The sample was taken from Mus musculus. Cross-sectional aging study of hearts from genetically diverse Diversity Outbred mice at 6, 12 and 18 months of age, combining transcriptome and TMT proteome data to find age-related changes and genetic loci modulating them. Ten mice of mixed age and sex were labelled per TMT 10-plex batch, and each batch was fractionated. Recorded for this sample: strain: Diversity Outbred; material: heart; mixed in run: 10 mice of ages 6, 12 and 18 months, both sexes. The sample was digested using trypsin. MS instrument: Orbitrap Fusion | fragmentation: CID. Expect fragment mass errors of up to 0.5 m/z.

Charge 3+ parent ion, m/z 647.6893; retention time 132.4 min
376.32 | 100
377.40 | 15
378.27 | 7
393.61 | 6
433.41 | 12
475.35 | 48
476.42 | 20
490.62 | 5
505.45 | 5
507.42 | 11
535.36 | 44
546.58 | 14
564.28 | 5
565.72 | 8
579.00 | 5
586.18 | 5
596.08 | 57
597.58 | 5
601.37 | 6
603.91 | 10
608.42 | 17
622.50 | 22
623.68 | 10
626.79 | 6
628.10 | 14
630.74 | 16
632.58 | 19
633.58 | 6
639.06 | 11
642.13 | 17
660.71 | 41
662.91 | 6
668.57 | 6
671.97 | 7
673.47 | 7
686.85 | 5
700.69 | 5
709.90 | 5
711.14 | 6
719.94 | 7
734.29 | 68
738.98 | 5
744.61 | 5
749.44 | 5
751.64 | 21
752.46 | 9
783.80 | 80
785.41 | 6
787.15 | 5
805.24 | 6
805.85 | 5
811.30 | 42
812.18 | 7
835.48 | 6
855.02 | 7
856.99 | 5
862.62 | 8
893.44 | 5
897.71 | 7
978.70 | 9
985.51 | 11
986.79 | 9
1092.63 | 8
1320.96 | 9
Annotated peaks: y1 = 376.32, y2 = 475.35, y3 = 622.50, y4 = 751.64, y7 = 1092.63, b6 = 978.70, b7^2 = 546.58, b8^2 = 596.08, b9^2 = 660.71, b10^2 = 734.29, b11^2 = 783.80, parent-18^3 = 642.13, y1+i = 377.40, y2+i = 476.42, y3+i = 623.68, y4+i = 752.46
Candidates, best first: {"(tmt)-PYTEEELVEFVK(tmt)": "secure"}
Modifications: a TMT 6/10/11-plex tag on the N-terminus and a TMT 6/10/11-plex tag on K12; Elemental formula: C85[13C]8H143N15[15N]2O27; Calculated monoisotopic mass: 1940.0548 Da; Precursor mass error: -4.5 ppm; Cleavages seen: 7 of 11; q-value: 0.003; Protein match: Calsequestrin-2 (Casq2, O09161); Order not fixed by the main ion series: P1-E5